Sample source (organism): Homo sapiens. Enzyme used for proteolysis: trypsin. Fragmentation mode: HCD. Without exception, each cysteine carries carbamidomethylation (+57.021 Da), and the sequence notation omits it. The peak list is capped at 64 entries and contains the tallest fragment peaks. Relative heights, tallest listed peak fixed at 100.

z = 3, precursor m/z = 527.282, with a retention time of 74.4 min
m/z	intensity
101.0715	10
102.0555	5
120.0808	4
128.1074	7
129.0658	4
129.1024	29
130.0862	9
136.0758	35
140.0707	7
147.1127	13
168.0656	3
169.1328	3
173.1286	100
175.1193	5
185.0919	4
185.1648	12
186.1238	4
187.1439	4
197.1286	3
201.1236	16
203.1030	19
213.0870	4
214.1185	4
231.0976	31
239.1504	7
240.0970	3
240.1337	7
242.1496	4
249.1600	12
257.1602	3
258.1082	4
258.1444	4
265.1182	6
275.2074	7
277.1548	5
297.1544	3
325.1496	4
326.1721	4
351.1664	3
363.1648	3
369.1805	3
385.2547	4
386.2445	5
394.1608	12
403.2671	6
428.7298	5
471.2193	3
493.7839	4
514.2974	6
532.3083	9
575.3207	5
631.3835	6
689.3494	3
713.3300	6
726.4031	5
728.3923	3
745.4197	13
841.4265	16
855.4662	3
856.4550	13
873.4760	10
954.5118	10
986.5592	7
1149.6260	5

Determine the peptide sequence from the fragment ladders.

The precursor ion at m/z 527.282 carries charge 3+, so its neutral mass is 1578.824 Da.

y series (read from the C-terminus; start 19.018, water plus a proton):
y1 147.1127: +128.0949 = K
y2 275.2074: +128.0947 = K
y3 403.2671: +128.0597 = Q
y4 532.3083: +129.0412 = E
y5 631.3835: +99.0752 = V
y6 745.4197: +114.0362 = N
y7 873.4760: +128.0563 = Q
y8 986.5592: +113.0832 = L/I
y9 1149.6260: +163.0668 = Y
From the last y ion to the intact peptide (MH+): 430.21 = residues not identified by this step

Reading, N- to C-terminus: (430.21 Da)YLQNVEQKK (unresolved stretches are given as masses). Mass does not tell L from I, so L stands for either.

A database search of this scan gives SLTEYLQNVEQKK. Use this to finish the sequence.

430.21 Da is SLTE, whose residues add up to 430.206.
Calculated mass 1578.825 Da; observed 1578.824 Da.

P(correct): 0.99
Peak assignments: 101.0715 imm Q | 102.0555 imm E | 129.1024 y1-H2O | 130.0862 y1-NH3 | 136.0758 imm Y | 147.1127 y1 | 173.1286 a2 | 186.1238 int. NV-CO | 201.1236 b2 | 203.1030 int. TE-CO | 213.0870 int. TE-H2O | 214.1185 int. NV | 231.0976 int. TE | 240.0970 int. EQ-H2O | 242.1496 int. LQ | 249.1600 int. YL-CO | 257.1602 int. QK | 258.1082 int. EQ | 258.1444 y4-NH3^2 | 275.2074 y2 | 277.1548 int. YL | 385.2547 y3-H2O | 386.2445 y3-NH3 | 394.1608 int. TEY | 403.2671 y3 | 428.7298 y7-NH3^2 | 471.2193 int. QNVE | 493.7839 y8^2 | 514.2974 y4-H2O | 532.3083 y4 | 575.3207 y9^2 | 631.3835 y5 | 689.3494 b6-H2O | 728.3923 y6-NH3 | 745.4197 y6 | 855.4662 y7-H2O | 856.4550 y7-NH3 | 873.4760 y7 | 986.5592 y8 | 1149.6260 y9